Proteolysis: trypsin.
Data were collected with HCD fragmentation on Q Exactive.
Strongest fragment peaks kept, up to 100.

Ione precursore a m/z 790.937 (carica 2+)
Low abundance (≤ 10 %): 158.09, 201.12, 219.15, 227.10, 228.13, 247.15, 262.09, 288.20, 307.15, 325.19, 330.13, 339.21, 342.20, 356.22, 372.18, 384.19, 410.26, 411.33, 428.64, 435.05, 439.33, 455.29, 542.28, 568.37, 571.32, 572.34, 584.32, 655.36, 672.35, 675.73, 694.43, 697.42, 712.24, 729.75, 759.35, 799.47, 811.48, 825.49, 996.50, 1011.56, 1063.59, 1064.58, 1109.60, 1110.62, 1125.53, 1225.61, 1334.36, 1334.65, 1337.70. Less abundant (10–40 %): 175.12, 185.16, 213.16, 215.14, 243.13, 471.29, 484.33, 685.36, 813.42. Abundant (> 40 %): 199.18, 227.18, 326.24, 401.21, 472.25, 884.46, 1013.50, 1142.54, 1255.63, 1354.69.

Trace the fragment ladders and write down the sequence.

In neutral form, the 2+ precursor at m/z 790.937 has a mass of 1579.859 Da.

y series, C-terminal end first, starting from the mass of water plus a proton (19.018):
y1 175.12: +156.10 = R
y3 401.21: +226.09 = a gap (could be E + P, in either order)
y4 472.25: +71.04 = A
y5 571.32: +99.07 = V
y6 685.36: +114.04 = N
y7 813.42: +128.06 = Q
y8 884.46: +71.04 = A
y9 1013.50: +129.04 = E
y10 1142.54: +129.04 = E
y11 1255.63: +113.09 = L/I
y12 1354.69: +99.06 = V
Going from the last y ion to the whole peptide (MH+): 226.18 = a gap consistent with L/I + L/I

Reading the b ions from the N-terminus, with a proton (1.007) as the start:
b2 227.18: +226.17 = a gap consistent with L/I + L/I
b3 326.24: +99.06 = V
b4 439.33: +113.09 = L/I
b5 568.37: +129.04 = E
b6 697.42: +129.05 = E

What the steps support is <226.17>VLEEAQNVA<226.09>R; they leave the rest open. Leu and Ile weigh the same, so both are written L.

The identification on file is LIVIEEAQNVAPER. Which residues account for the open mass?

226.17 = LI (calculated 226.168)
226.09 = PE (calculated 226.095)
Total: 1579.857 Da calculated, 1579.859 Da from the precursor.

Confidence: 99%
Labelled peaks: 175.12 (y1), 401.21 (y3), 472.25 (y4), 571.32 (y5), 685.36 (y6), 813.42 (y7), 884.46 (y8), 1013.50 (y9), 1142.54 (y10), 1255.63 (y11), 1354.69 (y12), 227.18 (b2), 326.24 (b3), 439.33 (b4), 568.37 (b5), 697.42 (b6), 158.09 (y1-NH3), 384.19 (y3-NH3), 1125.53 (y10-NH3), 199.18 (a2), 411.33 (a4), 185.16 (int. IV-CO), 213.16 (int. IV), 215.14 (int. IE-CO), 227.10 (int. PE), 243.13 (int. IE), 330.13 (int. EEA), 342.20 (int. VIE), 455.29 (int. IVIE)